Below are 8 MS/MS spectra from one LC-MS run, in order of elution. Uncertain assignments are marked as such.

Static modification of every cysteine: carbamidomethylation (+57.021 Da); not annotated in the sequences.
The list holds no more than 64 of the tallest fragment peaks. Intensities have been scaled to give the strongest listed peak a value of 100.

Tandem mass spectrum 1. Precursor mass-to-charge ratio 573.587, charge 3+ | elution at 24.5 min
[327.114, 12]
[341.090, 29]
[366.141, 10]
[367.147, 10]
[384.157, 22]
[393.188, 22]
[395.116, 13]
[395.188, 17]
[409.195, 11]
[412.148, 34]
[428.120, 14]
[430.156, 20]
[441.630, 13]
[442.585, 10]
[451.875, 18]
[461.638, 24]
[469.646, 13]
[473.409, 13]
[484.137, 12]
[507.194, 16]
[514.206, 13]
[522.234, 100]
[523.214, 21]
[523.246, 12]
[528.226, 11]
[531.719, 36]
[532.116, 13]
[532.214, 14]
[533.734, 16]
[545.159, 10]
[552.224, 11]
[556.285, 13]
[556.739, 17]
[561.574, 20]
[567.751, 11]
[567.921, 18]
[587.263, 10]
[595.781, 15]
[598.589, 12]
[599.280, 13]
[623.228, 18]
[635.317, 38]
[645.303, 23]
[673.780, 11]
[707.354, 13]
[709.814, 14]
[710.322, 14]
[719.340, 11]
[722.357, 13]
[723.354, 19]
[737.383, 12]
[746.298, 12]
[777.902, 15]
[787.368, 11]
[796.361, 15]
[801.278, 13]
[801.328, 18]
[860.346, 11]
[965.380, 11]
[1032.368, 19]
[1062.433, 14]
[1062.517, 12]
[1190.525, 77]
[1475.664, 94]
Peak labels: y3 +MSR = 393.188; y4 +E = 522.234; y5 +I = 635.317; y6 +S = 722.357; y7 +Y(+79.97) = 965.380; y8 +P = 1062.433; y8++ = 531.719; y9 +K = 1190.525; y10++ +V = 645.303; y12 +GE = 1475.664; b4 = 430.156; b4-H2O = 412.148; int. PY(+79.97) = 341.090; int. PY(+79.97)S = 428.120
Candidate peptides:
1. ENGEVKPY(+79.97)SIEMSR (99%)
Share of listed intensity explained: 43% | Bonds covered: 9 of 13 | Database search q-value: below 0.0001 | From protein: COMM domain-containing protein 8 (COMMD8, Q9NX08) | Organism: Homo sapiens

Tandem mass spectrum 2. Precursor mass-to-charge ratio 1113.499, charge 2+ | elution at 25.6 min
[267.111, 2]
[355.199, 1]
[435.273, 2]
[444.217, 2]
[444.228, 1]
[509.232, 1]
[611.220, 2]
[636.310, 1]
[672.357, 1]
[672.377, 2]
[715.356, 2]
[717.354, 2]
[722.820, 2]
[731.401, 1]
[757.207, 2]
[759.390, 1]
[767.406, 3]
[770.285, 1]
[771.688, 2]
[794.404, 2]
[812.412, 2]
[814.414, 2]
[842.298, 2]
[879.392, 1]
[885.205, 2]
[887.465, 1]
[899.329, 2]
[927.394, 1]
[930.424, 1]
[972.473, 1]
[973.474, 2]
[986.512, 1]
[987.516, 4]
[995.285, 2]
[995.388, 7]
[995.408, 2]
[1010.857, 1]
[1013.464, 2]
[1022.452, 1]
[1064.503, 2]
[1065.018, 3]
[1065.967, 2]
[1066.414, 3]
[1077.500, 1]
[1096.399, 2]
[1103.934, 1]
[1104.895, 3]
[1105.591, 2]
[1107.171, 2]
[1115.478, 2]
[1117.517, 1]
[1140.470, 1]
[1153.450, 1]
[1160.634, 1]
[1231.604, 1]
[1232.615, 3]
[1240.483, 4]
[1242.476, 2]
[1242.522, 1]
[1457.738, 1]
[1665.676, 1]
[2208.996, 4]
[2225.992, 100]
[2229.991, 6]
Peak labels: y4 = 444.217; y5 +S(+79.97) = 611.220; y9 = 995.388; y10 +A = 1066.414; y11 +S = 1153.450; y12 +S = 1240.483; y19++ = 927.394; b7 = 672.357; b8 +S = 759.390; b11 +AGV = 986.512; b14 +SSA = 1231.604; b16 +PE = 1457.738; y17-H2O = 1665.676; b4-H2O = 355.199; b9-H2O = 812.412; prec-H3PO4++ = 1064.503; prec = 2225.992
Candidate peptides:
1. LASTAVESAGVSSAPEGTS(+79.97)PGDR (90%)
Share of listed intensity explained: 59% | Bonds covered: 10 of 22 | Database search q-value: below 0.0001 | From protein: Coiled-coil domain-containing protein 8 (CCDC8, Q9H0W5) | Organism: Homo sapiens

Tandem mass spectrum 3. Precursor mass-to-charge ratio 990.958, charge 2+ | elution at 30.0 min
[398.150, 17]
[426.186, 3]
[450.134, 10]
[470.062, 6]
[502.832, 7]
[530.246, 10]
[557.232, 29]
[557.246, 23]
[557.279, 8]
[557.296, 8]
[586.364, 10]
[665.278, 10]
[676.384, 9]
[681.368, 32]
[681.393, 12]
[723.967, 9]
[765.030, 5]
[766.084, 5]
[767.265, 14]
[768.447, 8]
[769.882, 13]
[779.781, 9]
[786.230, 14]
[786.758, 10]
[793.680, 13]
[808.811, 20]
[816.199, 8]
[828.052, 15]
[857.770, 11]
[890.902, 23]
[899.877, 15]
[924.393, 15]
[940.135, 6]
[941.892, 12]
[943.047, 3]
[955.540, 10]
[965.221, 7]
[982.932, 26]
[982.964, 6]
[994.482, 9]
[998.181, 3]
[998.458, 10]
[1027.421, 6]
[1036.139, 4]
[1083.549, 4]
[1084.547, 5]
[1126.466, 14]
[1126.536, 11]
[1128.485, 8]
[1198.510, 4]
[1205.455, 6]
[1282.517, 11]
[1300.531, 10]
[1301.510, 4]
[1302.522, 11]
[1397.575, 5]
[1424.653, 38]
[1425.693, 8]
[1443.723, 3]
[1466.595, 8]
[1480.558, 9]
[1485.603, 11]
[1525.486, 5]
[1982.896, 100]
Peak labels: y6 = 681.368; y10 = 1083.549; y13 +PDE = 1424.653; y15++ +Y(+79.97)I = 890.902; b4 = 557.232; b8 = 1027.421; b9 +V = 1126.466; b11 +SS = 1300.531; b12 +P = 1397.575; b11-H2O = 1282.517; b13-H2O = 1466.595; y10 isotope = 1084.547
Candidate peptides:
1. ISY(+79.97)IPDEEVSSPSPPQR (90%)
Share of listed intensity explained: 23% | Bonds covered: 7 of 16 | From protein: Insulin-like growth factor 2 mRNA-binding protein 2 (IGF2BP2, Q9Y6M1) | Organism: Homo sapiens

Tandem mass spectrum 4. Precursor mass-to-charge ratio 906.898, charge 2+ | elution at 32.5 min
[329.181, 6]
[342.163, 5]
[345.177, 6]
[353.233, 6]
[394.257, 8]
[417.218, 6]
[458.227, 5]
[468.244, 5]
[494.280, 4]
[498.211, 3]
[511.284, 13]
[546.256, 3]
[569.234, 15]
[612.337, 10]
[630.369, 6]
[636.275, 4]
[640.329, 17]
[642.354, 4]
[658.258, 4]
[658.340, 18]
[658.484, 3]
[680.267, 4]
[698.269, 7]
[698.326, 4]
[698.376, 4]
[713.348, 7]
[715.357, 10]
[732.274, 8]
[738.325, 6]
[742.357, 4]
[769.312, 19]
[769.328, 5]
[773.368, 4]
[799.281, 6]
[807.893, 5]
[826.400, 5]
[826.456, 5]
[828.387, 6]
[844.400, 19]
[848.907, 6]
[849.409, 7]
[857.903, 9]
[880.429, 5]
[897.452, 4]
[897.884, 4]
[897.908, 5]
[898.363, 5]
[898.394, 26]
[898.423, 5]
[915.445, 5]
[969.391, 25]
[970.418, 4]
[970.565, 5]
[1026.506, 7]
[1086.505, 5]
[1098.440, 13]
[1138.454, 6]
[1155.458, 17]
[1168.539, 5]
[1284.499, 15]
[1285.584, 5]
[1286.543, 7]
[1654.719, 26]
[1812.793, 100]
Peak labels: y5 = 569.234; y6 +E = 698.269; y7 +A = 769.312; y8 +E = 898.363; y9 +A = 969.391; y10 +E = 1098.440; y11 +G = 1155.458; y12 +E = 1284.499; y16 = 1654.719; b4 = 329.181; b7 +SLE = 658.340; b8 +G = 715.357; b9 +E = 844.400; b10 +A = 915.445; y6-H2O = 680.267; b6-H2O = 511.284; b7-H2O = 640.329; b9-H2O = 826.400; prec-H3PO4++ = 857.903; prec-H2O++ = 897.884; prec-NH3++ = 898.394; prec = 1812.793; int. SLGS = 345.177
Candidate peptides:
1. ASLGSLEGEAEAEASS(+79.97)PK (80%)
2. ASLGSLEGEAEAEAS(+79.97)SPK (15%)
From protein: Neuroblast differentiation-associated protein AHNAK (AHNAK, Q09666) | Organism: Homo sapiens

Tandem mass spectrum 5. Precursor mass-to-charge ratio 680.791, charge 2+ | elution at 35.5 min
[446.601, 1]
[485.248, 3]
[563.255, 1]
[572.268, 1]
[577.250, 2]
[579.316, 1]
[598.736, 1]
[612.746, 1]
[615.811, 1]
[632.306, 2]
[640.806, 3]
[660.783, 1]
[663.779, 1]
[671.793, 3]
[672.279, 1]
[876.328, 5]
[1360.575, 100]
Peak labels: y3 +YFR = 485.248; b6 = 876.328; y8-NH3++ = 598.736; prec-H2O++ = 671.793; prec-NH3++ = 672.279; prec = 1360.575
Candidate peptides:
1. FRDVY(+79.97)DYFR (60%)
2. another sequence or form (40%)

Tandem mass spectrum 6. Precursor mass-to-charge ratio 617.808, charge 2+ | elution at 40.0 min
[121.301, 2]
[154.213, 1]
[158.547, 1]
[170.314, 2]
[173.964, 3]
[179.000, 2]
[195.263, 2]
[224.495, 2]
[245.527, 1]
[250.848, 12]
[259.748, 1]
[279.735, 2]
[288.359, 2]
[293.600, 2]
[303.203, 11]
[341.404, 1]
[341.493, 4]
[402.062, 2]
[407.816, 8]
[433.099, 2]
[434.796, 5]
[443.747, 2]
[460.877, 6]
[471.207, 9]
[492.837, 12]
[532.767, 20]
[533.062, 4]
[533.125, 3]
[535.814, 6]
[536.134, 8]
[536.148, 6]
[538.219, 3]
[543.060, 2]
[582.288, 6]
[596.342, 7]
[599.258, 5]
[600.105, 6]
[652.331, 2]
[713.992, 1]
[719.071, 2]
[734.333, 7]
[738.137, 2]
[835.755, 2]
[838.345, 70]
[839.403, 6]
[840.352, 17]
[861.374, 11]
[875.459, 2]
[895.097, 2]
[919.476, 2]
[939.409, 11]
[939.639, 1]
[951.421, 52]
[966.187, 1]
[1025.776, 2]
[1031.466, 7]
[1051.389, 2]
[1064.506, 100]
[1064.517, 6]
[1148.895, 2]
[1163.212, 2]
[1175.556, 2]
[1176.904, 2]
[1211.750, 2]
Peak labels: y3 +VGK = 303.203; y6 +Y(+79.97)EY = 838.345; y7 +L = 951.421; y8 +L = 1064.506; y8++ = 532.767; y9++ +V = 582.288; b8 = 1031.466
Candidate peptides:
1. AVLLY(+79.97)EYVGK (60%)
2. AVLLYEY(+79.97)VGK (30%)
From protein: Protein NATD1 (NATD1, Q8N6N6) | Organism: Homo sapiens

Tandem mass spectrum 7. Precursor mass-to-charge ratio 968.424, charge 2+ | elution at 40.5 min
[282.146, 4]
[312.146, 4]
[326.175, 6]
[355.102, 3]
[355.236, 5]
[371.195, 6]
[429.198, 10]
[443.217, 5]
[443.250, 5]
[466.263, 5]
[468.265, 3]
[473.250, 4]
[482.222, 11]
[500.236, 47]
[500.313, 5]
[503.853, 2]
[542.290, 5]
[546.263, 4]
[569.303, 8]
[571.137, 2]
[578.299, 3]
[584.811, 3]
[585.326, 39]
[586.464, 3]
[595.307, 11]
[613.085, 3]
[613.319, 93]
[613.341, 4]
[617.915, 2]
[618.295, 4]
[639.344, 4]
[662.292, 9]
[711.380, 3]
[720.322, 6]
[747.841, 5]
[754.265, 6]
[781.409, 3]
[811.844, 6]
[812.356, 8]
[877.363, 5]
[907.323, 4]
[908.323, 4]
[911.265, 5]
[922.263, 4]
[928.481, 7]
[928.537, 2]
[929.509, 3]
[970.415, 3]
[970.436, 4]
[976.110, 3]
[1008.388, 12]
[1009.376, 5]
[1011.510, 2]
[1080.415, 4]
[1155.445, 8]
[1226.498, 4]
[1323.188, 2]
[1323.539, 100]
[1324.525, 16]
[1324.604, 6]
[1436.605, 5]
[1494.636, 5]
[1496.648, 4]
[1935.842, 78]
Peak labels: y6 = 907.323; y7 +T = 1008.388; y8 +F = 1155.445; y9 +A = 1226.498; y10 +P = 1323.539; y11 +I = 1436.605; y13++ +EG = 811.844; b4 = 443.217; b5 +G = 500.236; b6 +I = 613.319; b8 +PA = 781.409; b9 +F = 928.481; b5-H2O = 482.222; b6-H2O = 595.307; b10-H2O = 1011.510; a6 = 585.326; prec = 1935.842; int. IEEG = 429.198; y6 isotope = 908.323
Candidate peptides:
1. AIEEGIPAFTCEEY(+79.97)VK (99%)
Share of listed intensity explained: 68% | Bonds covered: 8 of 15 | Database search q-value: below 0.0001 | From protein: Exosome complex exonuclease RRP44 (DIS3, Q9Y2L1) | Organism: Homo sapiens

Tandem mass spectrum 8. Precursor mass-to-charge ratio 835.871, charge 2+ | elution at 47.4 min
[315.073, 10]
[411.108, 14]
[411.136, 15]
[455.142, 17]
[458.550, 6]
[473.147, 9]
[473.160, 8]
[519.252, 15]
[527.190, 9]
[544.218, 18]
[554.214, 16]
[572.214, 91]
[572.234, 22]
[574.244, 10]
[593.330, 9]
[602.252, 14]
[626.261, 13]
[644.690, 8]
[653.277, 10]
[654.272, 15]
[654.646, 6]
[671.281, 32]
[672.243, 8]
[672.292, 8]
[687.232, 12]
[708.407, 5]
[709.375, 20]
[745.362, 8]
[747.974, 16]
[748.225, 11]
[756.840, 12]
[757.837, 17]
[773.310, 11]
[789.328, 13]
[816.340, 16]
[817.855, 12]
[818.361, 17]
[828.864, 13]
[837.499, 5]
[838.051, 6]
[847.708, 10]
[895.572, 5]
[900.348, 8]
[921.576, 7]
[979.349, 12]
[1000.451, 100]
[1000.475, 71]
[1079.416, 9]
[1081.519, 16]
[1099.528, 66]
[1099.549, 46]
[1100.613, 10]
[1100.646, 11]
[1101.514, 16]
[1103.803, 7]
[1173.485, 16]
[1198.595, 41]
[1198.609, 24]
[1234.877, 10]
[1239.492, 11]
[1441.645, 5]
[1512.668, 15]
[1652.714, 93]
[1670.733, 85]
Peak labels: y5 = 593.330; y8 +YED = 1000.451; y9 +V = 1099.528; y10 +V = 1198.595; y11 +Y(+79.97) = 1441.645; y12 +A = 1512.668; y12++ = 756.840; b4 = 473.147; b5 +V = 572.214; b6 +V = 671.281; y9-H2O = 1081.519; b6-H2O = 653.277; b7-H2O = 816.340; b10-H2O = 1173.485; a5 = 544.218; prec = 1670.733
Candidate peptides:
1. GTAY(+79.97)VVYEDIFDAK (90%)
Share of listed intensity explained: 43% | Bonds covered: 6 of 13 | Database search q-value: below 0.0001 | From protein: Splicing factor 3B subunit 6 (SF3B6, Q9Y3B4) | Organism: Homo sapiens

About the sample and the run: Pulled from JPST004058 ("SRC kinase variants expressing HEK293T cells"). The material is from Homo sapiens. Experimental condition: strain: HEK293T; material: cell lysate; extract: TiO2 phosphopeptide enrichment. Protease for the digest: trypsin.